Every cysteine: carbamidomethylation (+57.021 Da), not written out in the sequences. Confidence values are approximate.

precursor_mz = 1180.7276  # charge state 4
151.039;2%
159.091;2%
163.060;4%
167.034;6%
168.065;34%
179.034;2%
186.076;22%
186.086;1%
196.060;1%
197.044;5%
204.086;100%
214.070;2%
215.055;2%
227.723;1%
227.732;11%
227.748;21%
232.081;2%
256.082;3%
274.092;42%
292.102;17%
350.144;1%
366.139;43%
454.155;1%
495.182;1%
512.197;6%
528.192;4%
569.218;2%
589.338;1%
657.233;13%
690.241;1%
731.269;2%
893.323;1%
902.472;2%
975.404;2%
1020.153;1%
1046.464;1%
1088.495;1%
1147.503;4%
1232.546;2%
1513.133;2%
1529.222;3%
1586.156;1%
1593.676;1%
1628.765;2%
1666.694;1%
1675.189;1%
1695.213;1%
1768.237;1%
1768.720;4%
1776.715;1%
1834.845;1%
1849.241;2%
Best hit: unknown
Measured neutral mass: 4718.881 Da

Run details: The digesting enzyme was trypsin. The experiment used HCD for fragmentation.